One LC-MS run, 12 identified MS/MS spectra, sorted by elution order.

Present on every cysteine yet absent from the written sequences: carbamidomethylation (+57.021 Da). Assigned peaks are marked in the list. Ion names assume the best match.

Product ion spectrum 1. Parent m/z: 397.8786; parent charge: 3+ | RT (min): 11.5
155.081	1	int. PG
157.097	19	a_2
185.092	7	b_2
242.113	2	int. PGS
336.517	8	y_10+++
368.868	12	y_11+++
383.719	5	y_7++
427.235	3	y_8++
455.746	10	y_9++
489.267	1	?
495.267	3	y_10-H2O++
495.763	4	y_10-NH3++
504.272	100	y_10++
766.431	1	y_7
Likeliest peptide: SPPGSPGSPRPR, probability 90%

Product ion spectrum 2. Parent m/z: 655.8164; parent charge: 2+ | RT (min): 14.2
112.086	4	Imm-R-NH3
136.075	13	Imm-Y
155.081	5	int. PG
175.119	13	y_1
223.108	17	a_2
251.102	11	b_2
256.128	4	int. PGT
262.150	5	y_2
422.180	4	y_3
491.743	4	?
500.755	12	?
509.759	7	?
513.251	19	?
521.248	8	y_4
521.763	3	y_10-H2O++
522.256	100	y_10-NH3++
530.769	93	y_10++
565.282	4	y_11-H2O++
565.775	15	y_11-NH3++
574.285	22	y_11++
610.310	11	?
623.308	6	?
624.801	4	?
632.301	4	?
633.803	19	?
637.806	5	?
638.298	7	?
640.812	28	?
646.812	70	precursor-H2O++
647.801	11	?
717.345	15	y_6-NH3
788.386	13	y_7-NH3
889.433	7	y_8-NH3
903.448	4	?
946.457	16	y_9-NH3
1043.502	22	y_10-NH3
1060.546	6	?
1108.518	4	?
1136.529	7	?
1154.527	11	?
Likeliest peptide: YSPGTAGRVCSR, probability 99%

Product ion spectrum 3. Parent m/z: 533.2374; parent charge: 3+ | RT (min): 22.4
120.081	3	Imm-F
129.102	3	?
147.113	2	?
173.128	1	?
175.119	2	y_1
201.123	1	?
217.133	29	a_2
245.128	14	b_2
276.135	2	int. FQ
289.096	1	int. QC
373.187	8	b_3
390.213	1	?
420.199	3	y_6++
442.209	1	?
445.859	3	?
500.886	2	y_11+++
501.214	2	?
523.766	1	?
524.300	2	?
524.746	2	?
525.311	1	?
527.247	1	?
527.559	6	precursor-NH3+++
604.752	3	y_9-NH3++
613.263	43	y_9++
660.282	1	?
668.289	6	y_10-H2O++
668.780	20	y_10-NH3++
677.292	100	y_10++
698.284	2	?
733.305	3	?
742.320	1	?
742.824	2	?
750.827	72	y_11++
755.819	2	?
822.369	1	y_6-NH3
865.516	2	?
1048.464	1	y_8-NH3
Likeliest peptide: PFQCPECNRSFR, probability 90%

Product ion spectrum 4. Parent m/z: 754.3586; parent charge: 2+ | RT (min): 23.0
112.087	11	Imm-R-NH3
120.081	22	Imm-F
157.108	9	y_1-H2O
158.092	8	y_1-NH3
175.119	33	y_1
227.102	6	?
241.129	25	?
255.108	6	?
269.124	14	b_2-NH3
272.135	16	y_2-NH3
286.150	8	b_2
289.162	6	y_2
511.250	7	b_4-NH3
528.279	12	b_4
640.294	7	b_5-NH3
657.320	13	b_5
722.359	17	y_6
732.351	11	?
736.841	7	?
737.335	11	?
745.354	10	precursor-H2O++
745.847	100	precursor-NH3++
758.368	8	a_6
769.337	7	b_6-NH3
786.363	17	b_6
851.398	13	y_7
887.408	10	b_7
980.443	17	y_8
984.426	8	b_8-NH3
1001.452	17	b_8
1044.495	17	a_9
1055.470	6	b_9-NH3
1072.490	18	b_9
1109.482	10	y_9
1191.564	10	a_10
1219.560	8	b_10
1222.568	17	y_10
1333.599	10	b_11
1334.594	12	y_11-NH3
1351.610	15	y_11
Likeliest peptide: RELEEETNAFNR, probability 99%

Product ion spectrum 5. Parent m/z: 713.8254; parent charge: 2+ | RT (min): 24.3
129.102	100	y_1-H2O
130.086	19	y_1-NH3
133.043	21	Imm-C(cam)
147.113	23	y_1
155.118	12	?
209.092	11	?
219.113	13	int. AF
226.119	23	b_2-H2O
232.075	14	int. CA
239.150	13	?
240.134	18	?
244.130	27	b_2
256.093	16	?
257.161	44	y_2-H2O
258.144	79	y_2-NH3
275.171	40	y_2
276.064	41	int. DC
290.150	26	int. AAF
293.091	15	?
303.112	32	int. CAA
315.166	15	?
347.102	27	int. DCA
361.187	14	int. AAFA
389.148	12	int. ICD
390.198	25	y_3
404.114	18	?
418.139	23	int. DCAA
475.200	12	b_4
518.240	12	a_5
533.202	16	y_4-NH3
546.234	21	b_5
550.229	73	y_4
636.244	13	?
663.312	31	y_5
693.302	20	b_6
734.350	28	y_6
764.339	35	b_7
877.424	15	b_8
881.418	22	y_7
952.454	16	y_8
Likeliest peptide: KDCAAFAICDQK, probability 99%

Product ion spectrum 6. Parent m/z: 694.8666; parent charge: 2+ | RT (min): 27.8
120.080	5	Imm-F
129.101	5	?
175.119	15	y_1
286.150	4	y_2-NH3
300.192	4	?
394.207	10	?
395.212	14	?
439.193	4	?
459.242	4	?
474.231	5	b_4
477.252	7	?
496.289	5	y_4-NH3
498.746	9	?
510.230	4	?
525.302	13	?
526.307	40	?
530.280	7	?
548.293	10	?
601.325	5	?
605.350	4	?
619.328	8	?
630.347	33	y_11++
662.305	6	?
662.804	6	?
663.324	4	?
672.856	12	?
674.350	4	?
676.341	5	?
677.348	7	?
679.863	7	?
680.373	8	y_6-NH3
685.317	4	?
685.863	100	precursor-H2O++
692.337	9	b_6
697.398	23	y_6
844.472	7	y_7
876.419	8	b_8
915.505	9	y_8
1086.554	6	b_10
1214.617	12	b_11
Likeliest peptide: ETSRAFPSPLQR, probability 99%

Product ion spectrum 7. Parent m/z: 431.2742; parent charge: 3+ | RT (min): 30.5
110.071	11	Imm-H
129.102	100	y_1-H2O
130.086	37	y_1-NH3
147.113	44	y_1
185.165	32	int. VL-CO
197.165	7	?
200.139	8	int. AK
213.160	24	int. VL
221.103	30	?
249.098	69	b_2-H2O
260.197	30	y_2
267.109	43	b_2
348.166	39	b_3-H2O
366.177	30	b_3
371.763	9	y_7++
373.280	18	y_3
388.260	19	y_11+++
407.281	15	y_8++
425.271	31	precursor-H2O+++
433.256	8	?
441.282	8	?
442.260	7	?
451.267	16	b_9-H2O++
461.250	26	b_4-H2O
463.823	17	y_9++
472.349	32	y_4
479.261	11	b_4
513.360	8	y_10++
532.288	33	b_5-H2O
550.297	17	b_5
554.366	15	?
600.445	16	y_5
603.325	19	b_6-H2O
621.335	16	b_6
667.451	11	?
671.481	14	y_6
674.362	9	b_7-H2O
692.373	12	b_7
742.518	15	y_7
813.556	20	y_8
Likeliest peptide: EHVLAAAKVILK, probability 99%

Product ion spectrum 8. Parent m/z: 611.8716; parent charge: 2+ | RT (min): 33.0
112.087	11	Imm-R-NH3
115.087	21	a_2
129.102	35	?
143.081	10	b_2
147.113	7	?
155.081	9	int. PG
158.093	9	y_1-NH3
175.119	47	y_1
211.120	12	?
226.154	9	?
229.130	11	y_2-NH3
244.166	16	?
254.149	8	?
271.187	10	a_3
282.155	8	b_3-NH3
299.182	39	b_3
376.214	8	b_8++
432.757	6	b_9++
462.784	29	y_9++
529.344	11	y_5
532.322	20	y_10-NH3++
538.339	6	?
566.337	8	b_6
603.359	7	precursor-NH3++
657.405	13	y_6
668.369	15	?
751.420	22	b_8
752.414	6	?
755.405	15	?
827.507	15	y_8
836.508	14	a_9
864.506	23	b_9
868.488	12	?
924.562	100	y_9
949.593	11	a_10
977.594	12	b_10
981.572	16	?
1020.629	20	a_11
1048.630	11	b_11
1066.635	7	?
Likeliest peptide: AARPGLQGLLAR, probability 99%

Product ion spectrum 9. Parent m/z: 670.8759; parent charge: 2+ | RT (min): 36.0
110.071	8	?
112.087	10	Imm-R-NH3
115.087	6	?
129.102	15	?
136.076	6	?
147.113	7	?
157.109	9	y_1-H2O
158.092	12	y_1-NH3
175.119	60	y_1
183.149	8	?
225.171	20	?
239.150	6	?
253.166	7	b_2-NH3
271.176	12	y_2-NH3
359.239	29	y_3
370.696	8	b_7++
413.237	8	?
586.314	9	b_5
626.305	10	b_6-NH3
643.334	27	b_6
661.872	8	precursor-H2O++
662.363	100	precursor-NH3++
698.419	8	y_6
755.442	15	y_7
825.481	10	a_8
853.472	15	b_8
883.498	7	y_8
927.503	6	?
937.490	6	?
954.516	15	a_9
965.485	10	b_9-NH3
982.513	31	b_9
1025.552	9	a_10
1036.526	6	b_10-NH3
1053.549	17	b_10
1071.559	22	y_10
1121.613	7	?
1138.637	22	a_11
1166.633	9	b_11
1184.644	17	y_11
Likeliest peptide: RLGMQGPLEALR, probability 99%

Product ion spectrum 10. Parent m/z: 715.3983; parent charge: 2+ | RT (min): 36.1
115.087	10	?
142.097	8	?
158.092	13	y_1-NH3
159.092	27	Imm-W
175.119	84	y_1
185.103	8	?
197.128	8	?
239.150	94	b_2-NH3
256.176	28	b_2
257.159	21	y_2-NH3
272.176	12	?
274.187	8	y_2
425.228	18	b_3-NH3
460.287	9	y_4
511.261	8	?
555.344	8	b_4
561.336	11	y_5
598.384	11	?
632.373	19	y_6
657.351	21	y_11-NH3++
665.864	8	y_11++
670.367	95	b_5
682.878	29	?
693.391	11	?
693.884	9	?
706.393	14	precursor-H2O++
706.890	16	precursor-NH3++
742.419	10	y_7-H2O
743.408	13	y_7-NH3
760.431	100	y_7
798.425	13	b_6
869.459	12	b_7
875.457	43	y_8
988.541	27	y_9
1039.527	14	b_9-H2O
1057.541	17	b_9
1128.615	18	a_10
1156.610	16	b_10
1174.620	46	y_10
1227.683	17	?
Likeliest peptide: VRWLDQATSVVR, probability 99%

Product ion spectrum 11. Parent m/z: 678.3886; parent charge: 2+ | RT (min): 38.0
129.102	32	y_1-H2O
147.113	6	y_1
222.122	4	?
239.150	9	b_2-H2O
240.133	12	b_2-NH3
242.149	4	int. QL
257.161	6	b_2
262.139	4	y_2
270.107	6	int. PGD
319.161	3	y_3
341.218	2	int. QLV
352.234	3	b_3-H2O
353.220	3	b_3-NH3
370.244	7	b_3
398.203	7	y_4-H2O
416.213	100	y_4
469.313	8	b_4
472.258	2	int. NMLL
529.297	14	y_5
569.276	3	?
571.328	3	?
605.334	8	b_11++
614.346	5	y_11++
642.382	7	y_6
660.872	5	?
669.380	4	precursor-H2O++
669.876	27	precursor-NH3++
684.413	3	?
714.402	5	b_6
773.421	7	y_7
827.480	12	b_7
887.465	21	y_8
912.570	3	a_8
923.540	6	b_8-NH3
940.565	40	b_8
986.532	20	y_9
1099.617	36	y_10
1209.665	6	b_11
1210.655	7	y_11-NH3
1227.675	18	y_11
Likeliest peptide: KQLVNMLLPGDK, probability 99%

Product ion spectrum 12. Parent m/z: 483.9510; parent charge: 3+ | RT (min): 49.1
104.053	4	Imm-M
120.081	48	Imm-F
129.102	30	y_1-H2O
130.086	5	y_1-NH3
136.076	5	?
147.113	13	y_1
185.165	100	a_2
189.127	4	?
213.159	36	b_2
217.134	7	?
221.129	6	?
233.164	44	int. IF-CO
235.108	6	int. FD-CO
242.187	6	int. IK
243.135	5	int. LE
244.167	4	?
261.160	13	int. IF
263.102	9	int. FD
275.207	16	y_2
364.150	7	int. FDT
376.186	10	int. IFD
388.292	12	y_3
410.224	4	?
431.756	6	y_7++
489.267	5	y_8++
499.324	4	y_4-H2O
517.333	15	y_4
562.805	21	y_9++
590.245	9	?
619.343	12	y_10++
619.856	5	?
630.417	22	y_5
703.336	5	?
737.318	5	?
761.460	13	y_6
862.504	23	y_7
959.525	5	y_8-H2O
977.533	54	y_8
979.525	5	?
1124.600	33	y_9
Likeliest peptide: LVIFDTMLEIKK, probability 99%

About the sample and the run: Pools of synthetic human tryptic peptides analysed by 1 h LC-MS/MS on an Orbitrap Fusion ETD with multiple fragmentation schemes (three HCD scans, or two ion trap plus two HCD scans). The fragmentation method was HCD. The peptides are synthetic standards.